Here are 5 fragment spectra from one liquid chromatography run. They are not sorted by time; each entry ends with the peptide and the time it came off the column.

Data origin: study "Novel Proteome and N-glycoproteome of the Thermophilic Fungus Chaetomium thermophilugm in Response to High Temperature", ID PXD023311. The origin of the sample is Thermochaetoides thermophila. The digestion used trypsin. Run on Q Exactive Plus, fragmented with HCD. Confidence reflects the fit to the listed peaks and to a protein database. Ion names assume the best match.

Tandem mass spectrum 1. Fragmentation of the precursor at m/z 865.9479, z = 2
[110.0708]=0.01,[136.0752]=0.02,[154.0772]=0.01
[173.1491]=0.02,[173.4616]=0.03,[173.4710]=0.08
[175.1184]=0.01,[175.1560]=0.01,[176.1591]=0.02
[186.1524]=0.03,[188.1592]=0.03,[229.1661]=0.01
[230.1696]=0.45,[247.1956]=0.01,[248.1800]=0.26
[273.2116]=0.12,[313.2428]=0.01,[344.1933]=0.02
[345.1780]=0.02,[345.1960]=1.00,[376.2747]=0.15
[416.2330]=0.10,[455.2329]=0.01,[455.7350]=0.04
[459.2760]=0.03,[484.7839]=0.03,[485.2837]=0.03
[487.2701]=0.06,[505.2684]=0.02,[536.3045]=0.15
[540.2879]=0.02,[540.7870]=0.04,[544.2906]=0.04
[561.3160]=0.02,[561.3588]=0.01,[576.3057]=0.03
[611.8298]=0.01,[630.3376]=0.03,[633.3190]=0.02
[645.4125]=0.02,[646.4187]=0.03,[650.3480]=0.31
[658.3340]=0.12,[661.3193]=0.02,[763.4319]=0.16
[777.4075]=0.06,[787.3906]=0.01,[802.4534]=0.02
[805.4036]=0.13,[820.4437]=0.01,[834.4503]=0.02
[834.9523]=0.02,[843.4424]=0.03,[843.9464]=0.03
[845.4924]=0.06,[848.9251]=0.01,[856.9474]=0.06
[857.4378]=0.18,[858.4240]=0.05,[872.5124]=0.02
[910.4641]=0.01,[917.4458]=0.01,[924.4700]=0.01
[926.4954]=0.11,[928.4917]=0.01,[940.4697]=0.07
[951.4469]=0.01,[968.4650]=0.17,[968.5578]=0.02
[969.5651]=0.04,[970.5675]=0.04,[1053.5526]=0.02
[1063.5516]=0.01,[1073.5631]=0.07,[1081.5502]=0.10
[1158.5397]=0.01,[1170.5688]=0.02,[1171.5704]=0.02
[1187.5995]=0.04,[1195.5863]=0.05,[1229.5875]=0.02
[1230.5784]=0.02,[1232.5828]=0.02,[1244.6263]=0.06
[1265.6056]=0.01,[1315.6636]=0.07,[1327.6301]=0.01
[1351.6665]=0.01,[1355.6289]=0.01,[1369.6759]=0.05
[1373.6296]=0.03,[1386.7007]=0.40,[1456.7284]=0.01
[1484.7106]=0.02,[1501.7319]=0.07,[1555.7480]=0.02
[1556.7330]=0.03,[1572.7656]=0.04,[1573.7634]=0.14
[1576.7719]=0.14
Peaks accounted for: 376.27 -> y1, 536.30 -> y2, 650.35 -> y3, 763.43 -> y4, 926.50 -> y5, 1073.56 -> y6, 1187.60 -> y7, 1244.63 -> y8, 1315.66 -> y9, 1386.70 -> y10, 345.20 -> b1, 416.23 -> b2, 487.27 -> b3, 544.29 -> b4, 658.33 -> b5, 805.40 -> b6, 968.47 -> b7, 1081.55 -> b8, 1195.59 -> b9, 1355.63 -> b10, 633.32 -> y3-NH3, 455.23 -> y5-NH3 2+, 1170.57 -> y7-NH3, 1369.68 -> y10-NH3, 787.39 -> b6-H2O, 951.45 -> b7-NH3, 459.28 -> a3, 630.34 -> a5, 777.41 -> a6, 940.47 -> a7, 1053.55 -> a8, 1327.63 -> a10, 856.95 -> precursor-H2O 2+, 857.44 -> precursor-NH3 2+, 136.08 -> imm Y, 230.17 -> tag ion, 1171.57 -> y7-NH3 isotope
Rank 1: [TMT6plex]-N[Deamidated]AAGNFYINC[Carbamidomethyl]K[TMT6plex]
Est. probability: 0.99
RT (min): 21.2

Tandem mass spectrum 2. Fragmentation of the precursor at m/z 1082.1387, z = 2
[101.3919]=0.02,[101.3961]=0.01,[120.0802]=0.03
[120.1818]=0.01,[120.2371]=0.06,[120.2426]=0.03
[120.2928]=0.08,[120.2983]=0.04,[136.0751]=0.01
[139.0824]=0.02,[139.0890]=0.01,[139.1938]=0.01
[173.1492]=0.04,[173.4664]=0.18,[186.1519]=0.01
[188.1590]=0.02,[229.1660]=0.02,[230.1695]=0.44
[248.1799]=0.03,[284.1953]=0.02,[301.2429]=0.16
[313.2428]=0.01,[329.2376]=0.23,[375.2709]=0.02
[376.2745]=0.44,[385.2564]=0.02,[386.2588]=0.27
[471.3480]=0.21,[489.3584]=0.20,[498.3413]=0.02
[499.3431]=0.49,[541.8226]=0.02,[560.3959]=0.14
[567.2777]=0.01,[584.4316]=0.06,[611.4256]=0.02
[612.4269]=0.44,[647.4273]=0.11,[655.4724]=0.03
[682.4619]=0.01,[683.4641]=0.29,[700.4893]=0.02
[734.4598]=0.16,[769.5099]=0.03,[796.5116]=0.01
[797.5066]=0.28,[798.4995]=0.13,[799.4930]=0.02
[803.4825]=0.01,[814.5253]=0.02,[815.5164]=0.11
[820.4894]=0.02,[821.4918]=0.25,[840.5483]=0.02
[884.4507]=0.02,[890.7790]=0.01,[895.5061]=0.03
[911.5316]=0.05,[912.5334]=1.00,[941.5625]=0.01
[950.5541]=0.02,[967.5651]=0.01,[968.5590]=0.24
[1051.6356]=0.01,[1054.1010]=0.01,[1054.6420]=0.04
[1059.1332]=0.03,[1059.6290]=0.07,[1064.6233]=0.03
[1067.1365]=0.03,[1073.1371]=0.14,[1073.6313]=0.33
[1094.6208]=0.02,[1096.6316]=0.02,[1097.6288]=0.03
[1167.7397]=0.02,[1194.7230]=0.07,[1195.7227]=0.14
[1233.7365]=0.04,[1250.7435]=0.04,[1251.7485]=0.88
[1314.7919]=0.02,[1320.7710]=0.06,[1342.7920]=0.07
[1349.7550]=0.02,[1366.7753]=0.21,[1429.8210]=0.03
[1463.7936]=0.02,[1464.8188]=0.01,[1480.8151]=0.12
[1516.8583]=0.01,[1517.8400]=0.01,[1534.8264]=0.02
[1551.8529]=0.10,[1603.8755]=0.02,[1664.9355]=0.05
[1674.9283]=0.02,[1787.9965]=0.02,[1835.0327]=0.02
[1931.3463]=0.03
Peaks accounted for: 376.27 -> y1, 489.36 -> y2, 560.40 -> y3, 647.43 -> y4, 734.46 -> y5, 821.49 -> y6, 968.56 -> y7, 1194.72 -> y9, 1251.75 -> y10, 1366.78 -> y11, 1480.82 -> y12, 1551.85 -> y13, 1664.94 -> y14, 1835.03 -> y16, 329.24 -> b1, 386.26 -> b2, 499.34 -> b3, 612.43 -> b4, 683.46 -> b5, 797.51 -> b6, 912.53 -> b7, 1195.72 -> b10, 1342.79 -> b11, 1429.82 -> b12, 1516.86 -> b13, 1603.88 -> b14, 1674.93 -> b15, 1788.00 -> b16, 803.48 -> y6-H2O, 950.55 -> y7-H2O, 1233.74 -> y10-H2O, 1349.76 -> y11-NH3, 1463.79 -> y12-NH3, 1534.83 -> y13-NH3, 895.51 -> b7-NH3, 1064.62 -> b9-H2O, 301.24 -> a1, 471.35 -> a3, 584.43 -> a4, 655.47 -> a5, 769.51 -> a6, 1314.79 -> a11, 1073.14 -> precursor-H2O 2+, 1073.63 -> precursor-NH3 2+, 284.20 -> internal GIL, 120.08 -> imm F, 230.17 -> tag ion
Rank 1: [TMT6plex]-VGILANN[Deamidated]GILFSSSALK[TMT6plex]
Est. probability: 0.99
RT (min): 33.4

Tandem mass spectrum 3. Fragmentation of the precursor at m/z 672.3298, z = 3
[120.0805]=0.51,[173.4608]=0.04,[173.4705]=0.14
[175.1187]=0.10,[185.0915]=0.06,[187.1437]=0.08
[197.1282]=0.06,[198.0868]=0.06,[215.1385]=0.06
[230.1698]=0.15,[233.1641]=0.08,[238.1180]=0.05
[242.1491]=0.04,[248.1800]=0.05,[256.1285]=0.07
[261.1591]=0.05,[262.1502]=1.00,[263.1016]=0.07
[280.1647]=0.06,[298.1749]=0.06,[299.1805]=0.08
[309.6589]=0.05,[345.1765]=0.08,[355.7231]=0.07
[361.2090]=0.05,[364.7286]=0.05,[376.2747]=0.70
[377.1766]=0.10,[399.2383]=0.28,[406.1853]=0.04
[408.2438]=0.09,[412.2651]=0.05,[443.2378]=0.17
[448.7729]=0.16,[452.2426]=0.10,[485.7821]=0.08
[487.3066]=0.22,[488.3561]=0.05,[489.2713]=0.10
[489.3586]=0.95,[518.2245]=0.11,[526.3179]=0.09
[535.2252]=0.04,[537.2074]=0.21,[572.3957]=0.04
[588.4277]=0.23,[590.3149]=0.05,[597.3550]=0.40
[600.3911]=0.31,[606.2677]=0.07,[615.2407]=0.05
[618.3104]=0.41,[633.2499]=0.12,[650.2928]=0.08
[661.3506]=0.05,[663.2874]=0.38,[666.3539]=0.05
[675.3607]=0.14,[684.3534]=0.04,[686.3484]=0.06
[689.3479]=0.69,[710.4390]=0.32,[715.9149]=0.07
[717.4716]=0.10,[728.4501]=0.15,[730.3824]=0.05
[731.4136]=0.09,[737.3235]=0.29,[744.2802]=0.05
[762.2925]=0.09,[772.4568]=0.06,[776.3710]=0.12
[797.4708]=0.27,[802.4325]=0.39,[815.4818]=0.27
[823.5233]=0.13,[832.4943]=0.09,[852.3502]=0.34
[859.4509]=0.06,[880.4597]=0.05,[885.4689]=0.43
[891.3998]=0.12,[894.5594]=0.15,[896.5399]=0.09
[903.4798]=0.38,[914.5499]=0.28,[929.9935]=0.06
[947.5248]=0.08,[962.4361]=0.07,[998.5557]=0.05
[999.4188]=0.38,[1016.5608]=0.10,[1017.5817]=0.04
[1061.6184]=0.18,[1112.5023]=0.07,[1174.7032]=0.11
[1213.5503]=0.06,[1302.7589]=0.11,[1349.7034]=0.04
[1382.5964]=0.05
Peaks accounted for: 175.12 -> y1, 262.15 -> y2, 377.18 -> y3, 537.21 -> y4, 650.29 -> y5, 737.32 -> y6, 852.35 -> y7, 999.42 -> y8, 1112.50 -> y9, 1213.55 -> y10, 361.21 -> b1, 489.27 -> b2, 618.31 -> b3, 689.35 -> b4, 802.43 -> b5, 903.48 -> b6, 1016.56 -> b7, 885.47 -> b6-H2O, 998.56 -> b7-H2O, 590.31 -> a3, 661.35 -> a4, 120.08 -> imm F, 230.17 -> tag ion
Rank 1: [TMT6plex]-MQEALTLFDSIC[Carbamidomethyl]N[Deamidated]SR
Est. probability: 0.99
RT (min): 34.1

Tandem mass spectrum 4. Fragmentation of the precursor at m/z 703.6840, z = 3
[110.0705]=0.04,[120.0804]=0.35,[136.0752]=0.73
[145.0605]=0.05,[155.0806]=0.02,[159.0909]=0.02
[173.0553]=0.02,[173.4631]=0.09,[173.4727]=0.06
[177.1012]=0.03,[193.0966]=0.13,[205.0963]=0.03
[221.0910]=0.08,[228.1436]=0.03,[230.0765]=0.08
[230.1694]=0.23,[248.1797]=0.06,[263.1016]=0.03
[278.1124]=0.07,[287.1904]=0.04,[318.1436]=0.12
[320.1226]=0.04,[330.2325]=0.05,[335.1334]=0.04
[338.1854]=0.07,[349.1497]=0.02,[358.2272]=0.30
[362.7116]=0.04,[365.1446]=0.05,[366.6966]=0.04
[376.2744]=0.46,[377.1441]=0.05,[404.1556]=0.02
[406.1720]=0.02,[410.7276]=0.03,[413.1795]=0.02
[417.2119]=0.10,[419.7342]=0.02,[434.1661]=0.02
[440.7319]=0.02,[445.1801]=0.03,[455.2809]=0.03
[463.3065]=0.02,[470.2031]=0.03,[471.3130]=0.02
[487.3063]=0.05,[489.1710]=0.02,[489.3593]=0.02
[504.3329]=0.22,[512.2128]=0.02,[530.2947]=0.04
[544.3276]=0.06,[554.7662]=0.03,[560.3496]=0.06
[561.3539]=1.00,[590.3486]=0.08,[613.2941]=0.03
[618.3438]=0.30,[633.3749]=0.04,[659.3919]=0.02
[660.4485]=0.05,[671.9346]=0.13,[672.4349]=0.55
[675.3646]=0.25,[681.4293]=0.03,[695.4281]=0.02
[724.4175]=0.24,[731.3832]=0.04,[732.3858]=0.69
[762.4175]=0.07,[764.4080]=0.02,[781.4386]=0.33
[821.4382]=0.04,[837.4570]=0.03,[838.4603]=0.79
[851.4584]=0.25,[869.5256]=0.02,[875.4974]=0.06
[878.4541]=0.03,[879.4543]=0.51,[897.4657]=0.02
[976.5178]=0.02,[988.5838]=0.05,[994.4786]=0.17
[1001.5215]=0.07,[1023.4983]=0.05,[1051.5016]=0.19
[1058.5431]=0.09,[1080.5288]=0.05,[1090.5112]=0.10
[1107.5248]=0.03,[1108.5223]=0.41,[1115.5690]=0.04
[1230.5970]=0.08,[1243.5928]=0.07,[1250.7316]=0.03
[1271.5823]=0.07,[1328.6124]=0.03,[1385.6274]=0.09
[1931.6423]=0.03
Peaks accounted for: 376.27 -> y1, 504.33 -> y2, 561.35 -> y3, 724.42 -> y4, 362.71 -> y4 2+, 781.44 -> y5, 838.46 -> y6, 419.73 -> y6 2+, 1001.52 -> y7, 1058.54 -> y8, 1115.57 -> y9, 1230.60 -> y10, 287.19 -> b1, 358.23 -> b2, 455.28 -> b3, 618.34 -> b4, 675.36 -> b5, 732.39 -> b6, 879.45 -> b7, 994.48 -> b8, 1051.50 -> b9, 1108.52 -> b10, 1271.58 -> b11, 1328.61 -> b12, 1385.63 -> b13, 487.31 -> y2-NH3, 544.33 -> y3-NH3, 764.41 -> y5-NH3, 821.44 -> y6-NH3, 1090.51 -> b10-H2O, 330.23 -> a2, 590.35 -> a4, 851.46 -> a7, 1080.53 -> a10, 1243.59 -> a11, 145.06 -> internal N[Deamidated]G-CO, 173.06 -> internal N[Deamidated]G, 177.10 -> internal GF-CO, 193.10 -> internal YG-CO, 205.10 -> internal GF, 221.09 -> internal YG, 230.08 -> internal N[Deamidated]GG, 263.10 -> internal FN[Deamidated], 278.11 -> internal YGG, 318.14 -> internal PYG, 320.12 -> internal GFN[Deamidated], 335.13 -> internal GGYG, 349.15 -> internal YGQ, 377.14 -> internal GGFN[Deamidated], 406.17 -> internal GYGQ, 120.08 -> imm F, 136.08 -> imm Y, 230.17 -> tag ion
Rank 1: [TMT6plex]-GAPYGGFN[Deamidated]GGYGGYGQK[TMT6plex]
Est. probability: 0.99
RT (min): 21.6

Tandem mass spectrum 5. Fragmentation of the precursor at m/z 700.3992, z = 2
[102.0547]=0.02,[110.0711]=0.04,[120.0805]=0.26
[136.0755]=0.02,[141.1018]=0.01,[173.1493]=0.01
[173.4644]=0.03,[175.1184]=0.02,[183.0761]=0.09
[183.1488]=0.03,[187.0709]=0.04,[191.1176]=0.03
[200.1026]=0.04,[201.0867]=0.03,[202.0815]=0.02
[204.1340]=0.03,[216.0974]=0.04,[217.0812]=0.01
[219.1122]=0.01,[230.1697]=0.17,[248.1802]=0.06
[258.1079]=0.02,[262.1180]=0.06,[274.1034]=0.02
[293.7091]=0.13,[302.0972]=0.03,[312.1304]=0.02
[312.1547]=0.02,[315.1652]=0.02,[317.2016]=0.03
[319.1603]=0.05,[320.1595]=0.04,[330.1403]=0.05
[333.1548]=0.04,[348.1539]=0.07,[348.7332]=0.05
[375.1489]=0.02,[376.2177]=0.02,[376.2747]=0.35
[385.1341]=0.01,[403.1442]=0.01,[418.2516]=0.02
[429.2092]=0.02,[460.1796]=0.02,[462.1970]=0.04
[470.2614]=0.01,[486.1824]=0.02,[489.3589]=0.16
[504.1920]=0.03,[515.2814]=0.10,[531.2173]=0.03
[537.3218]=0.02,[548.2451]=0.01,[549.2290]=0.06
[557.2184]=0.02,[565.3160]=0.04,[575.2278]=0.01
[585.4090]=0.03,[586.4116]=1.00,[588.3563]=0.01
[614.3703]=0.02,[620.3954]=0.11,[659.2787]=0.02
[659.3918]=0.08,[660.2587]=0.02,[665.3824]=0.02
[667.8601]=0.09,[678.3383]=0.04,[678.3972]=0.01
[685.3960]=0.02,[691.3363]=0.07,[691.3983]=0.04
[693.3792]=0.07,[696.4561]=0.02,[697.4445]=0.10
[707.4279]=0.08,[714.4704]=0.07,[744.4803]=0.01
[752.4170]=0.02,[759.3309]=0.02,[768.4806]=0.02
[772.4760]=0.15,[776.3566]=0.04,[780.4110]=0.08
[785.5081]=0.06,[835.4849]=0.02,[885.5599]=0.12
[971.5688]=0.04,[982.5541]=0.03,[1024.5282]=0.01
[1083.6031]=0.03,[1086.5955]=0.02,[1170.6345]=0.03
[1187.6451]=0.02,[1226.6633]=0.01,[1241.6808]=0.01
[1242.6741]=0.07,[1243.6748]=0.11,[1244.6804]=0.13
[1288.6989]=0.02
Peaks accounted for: 376.27 -> y1, 620.40 -> y3, 707.43 -> y4, 835.48 -> y5, 982.55 -> y6, 1083.60 -> y7, 317.20 -> b1, 418.25 -> b2, 565.32 -> b3, 693.38 -> b4, 780.41 -> b5, 1024.53 -> b7, 537.32 -> a3, 665.38 -> a4, 752.42 -> a5, 691.40 -> precursor-H2O 2+, 120.08 -> imm F, 230.17 -> tag ion
Rank 1: [TMT6plex]-STFQSPFK[TMT6plex]
Est. probability: 0.99
RT (min): 22.7